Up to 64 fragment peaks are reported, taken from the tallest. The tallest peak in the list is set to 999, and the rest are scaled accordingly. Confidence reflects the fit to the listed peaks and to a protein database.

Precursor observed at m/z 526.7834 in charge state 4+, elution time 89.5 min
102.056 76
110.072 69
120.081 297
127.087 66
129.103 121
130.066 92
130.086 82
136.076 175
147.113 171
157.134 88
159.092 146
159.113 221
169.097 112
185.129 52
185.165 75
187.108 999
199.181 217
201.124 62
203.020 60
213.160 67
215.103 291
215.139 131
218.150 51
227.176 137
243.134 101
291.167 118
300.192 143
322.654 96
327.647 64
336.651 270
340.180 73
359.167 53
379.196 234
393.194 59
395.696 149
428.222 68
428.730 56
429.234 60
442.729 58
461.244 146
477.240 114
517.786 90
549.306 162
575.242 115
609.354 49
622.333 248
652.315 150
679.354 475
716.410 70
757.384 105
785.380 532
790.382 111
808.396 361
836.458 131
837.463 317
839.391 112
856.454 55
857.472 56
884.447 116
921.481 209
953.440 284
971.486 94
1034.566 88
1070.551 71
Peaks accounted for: [(147.113, "y1 +K"), (291.167, "y3 +SG"), (428.222, "y4 +H"), (622.333, "y6 +PP"), (679.354, "y7 +G"), (340.180, "y7++"), (808.396, "y8 +E"), (921.481, "y9 +L"), (461.244, "y9++"), (1034.566, "y10 +L"), (517.786, "y10++"), (575.242, "b5"), (336.651, "b6++ +P"), (785.380, "b7 +L"), (393.194, "b7++"), (884.447, "b8 +V"), (442.729, "b8++"), (971.486, "b9 +S"), (1070.551, "b10 +V"), (129.103, "y1-H2O"), (130.086, "y1-NH3"), (187.108, "y2-NH3"), (790.382, "y8-H2O"), (395.696, "y8-H2O++"), (327.647, "b6-H2O++"), (477.240, "b9-H2O++"), (757.384, "a7"), (856.454, "a8"), (185.165, "int LV-CO"), (199.181, "int LL-CO"), (213.160, "int LV"), (215.139, "int LE-CO"), (227.176, "int LL"), (243.134, "int LE"), (300.192, "int LVS"), (359.167, "int SDR"), (102.056, "Imm-E"), (110.072, "Imm-H")]
Plausible peptides:
* N[Deamidated]SDRTPLVSVLLEGPPHSGK (0.95)
PTMs: deamidation on N1; Precursor error: +4.0 ppm; Share of listed intensity explained: 64%; Bond coverage: 13 of 19; Species: Mus musculus; Precursor neutral mass: 2103.104 Da; Stretches of unproven order: N1-T5, S18-G19

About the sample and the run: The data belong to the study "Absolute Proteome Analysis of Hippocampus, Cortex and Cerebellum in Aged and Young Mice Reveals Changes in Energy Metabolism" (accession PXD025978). Species sampled: Mus musculus. Proteolysis was carried out with trypsin. Measured on Q Exactive HF (HCD).